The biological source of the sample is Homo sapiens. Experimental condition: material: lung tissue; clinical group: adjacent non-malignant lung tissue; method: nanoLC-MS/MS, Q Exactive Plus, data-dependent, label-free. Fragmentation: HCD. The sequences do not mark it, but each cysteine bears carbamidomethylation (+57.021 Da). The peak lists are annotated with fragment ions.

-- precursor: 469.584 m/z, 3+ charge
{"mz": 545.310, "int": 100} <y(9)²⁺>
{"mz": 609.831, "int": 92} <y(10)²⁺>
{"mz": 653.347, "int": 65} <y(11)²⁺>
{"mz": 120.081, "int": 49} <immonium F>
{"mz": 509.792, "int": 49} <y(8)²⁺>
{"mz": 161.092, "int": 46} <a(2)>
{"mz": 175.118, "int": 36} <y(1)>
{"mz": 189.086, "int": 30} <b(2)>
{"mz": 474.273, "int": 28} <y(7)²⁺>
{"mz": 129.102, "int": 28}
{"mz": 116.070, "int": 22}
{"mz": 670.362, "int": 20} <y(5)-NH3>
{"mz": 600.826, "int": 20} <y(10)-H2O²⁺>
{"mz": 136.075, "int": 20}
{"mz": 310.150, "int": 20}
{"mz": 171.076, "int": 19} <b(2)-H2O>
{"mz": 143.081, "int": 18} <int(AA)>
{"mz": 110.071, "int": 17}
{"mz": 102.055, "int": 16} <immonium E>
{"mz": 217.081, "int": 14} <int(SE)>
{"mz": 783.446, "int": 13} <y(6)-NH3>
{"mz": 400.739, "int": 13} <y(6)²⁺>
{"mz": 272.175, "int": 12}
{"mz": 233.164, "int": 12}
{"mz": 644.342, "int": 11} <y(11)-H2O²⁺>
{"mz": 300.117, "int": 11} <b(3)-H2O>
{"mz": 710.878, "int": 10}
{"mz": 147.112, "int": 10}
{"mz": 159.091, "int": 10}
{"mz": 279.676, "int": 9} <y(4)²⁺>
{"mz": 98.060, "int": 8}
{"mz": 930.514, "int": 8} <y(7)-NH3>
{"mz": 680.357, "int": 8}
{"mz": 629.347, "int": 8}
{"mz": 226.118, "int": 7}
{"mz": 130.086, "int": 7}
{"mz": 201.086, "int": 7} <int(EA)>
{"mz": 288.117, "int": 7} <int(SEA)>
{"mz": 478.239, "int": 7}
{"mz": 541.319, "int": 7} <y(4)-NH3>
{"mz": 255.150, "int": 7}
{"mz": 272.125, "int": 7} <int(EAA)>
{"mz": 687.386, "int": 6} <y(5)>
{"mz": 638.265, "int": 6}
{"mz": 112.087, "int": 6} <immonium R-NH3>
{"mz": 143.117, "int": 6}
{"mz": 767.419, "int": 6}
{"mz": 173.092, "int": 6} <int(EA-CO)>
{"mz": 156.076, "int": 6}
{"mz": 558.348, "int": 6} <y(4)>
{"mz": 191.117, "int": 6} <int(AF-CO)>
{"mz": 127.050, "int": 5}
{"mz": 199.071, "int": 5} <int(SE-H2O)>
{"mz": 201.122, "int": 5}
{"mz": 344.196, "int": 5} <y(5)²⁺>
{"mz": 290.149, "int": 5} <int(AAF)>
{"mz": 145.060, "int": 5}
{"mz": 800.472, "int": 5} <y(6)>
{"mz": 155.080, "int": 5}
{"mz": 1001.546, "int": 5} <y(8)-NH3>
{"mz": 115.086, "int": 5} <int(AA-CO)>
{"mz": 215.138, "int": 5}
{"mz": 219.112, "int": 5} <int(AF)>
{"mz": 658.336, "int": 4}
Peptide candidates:
1. TSEAAFIENLRR (confidence 99%)
Molecular formula: C60H99N19O20; Theoretical neutral mass: 1405.7314 Da; Source protein: Unconventional myosin-Ic (MYO1C, O00159); Measured neutral mass: 1405.730 Da; Order not shown by the fragments: N9-R11